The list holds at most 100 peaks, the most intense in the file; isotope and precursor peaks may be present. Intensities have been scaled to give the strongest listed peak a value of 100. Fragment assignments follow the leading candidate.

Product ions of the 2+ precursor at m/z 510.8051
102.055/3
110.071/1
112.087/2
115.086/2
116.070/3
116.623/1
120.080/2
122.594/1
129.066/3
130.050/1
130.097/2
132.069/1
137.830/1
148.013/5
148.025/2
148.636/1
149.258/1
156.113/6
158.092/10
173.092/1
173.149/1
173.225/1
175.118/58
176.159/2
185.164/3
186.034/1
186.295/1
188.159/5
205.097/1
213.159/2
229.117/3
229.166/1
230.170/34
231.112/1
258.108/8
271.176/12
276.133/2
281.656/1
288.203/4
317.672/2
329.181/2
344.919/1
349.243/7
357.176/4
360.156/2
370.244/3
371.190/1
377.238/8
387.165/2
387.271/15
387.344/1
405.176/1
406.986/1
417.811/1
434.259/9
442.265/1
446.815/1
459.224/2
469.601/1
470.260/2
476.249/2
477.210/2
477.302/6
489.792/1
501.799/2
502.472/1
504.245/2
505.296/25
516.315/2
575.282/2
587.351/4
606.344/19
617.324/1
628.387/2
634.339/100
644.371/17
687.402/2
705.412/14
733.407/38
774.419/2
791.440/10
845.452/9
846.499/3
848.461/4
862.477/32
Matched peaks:
175.118: y1+ +R
288.203: y2+ +L
387.271: y3+ +V
516.315: y4+ +E
587.351: y5+ +A
644.371: y6+ +G
377.238: b1+ +(+229.16)-F
434.259: b2+ +G
505.296: b3+ +A
634.339: b4+ +E
733.407: b5+ +V
158.092: y1-NH3+
271.176: y2-NH3+
370.244: y3-NH3+
349.243: a1+
477.302: a3+
606.344: a4+
705.412: a5+
501.799: prec-H2O++
129.066: internal-GA
185.164: internal-VL-CO
213.159: internal-VL
229.117: internal-EV
258.108: internal-GAE
357.176: internal-GAEV
102.055: E immonium
112.087: R-NH3 immonium
120.080: F immonium
230.170: cleaved tag
Best candidate: (+229.16)-FGAEVLR
Certainty: secure
PTMs: a TMT 6/10/11-plex tag on the N-terminus; Elemental formula: C44[13C]4H78N11[15N]O12; Monoisotopic mass: 1019.5967 Da; Intensity explained: 74%; Bonds covered: 6 of 6; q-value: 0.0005; Order not shown by the fragments: none

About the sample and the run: Protein cleavage by trypsin. The instrument in this experiment was Orbitrap Fusion Lumos.